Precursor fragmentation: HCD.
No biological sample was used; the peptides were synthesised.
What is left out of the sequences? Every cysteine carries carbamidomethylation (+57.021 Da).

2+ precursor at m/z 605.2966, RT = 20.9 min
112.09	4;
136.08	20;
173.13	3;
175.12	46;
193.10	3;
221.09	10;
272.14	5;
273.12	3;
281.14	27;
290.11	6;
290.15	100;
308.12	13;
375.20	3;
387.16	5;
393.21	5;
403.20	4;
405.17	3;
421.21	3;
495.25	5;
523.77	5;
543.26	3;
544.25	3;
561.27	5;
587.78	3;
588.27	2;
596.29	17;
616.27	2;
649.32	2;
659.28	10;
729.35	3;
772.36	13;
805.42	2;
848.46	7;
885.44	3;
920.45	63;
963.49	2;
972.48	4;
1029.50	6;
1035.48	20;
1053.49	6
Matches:
  YGSIIDRDDR, near certain
Chemical formula: C50H80N16O19 | Precursor mass error: +0.1 ppm | Share of listed intensity explained: 87% | Backbone bonds with an ion: 8 of 9 | Measured neutral mass: 1208.579 Da
Peak assignments: 112.09: imm(R-NH3) | 136.08: imm(Y) | 175.12: y1 | 193.10: a2 | 221.09: b2 | 272.14: y2-H2O | 273.12: y2-NH3 | 290.11: b3-H2O | 290.15: y2 | 308.12: b3 | 387.16: y3-H2O | 393.21: a4 | 403.20: b4-H2O | 405.17: y3 | 421.21: b4 | 495.25: y8++ | 523.77: y9++ | 543.26: y4-H2O | 544.25: y4-NH3 | 561.27: y4 | 596.29: prec-H2O++ | 649.32: b6 | 659.28: y5-NH3 | 772.36: y6-NH3 | 805.42: b7 | 885.44: y7-NH3 | 920.45: b8 | 972.48: y8-NH3 | 1029.50: y9-NH3 | 1035.48: b9